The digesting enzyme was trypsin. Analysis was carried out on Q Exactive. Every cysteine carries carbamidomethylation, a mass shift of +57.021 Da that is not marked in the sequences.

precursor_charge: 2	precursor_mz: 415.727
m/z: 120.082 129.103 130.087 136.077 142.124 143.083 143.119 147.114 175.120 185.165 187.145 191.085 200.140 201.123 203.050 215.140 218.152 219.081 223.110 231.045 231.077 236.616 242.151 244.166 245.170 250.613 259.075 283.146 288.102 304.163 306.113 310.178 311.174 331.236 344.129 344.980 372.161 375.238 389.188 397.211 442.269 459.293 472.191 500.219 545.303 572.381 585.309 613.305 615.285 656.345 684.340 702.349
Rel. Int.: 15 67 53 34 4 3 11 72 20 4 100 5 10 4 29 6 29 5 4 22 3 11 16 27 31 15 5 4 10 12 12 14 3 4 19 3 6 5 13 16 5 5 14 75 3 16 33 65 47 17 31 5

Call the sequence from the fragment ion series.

The precursor m/z of 415.727 at charge 2+ translates to a neutral mass of 829.439 Da.

y fragments, read from the C-terminus, starting with one water and one proton (19.018):
y1 147.114: +128.096 = K
y2 218.152: +71.038 = A
y3 331.236: +113.084 = L/I
y4 459.293: +128.057 = Q
y5 572.381: +113.088 = L/I
From the end of the y ladder to the whole peptide (MH+): 258.07 = tentatively E + E

From a start of one proton (1.007), the b ions read from the N-terminal end:
b2 259.075: +258.068 = tentatively E + E
b3 372.161: +113.086 = L/I
b4 500.219: +128.058 = Q
b5 613.305: +113.086 = L/I
b6 684.340: +71.035 = A
Last b -> MH+ - H2O (whole peptide): 128.10 = K

These steps get as far as {258.068}LQLAK, leaving the gaps open. L is written for L/I.

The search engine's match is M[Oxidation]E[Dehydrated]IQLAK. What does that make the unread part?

- M[Oxidation]E[Dehydrated]: calculated 258.067, observed 258.068
Total: 829.437 Da calculated, 829.439 Da from the precursor.

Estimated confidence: 90%
Peak annotations:
147.114: y1 +K
218.152: y2 +A
331.236: y3 +L
459.293: y4 +Q
572.381: y5 +I
259.075: b2 +M[Oxidation]E[Dehydrated]
372.161: b3 +I
500.219: b4 +Q
613.305: b5 +L
684.340: b6 +A
129.103: y1-H2O
130.087: y1-NH3
200.140: y2-H2O
201.123: y2-NH3
442.269: y4-NH3
231.077: a2
585.309: a5
656.345: a6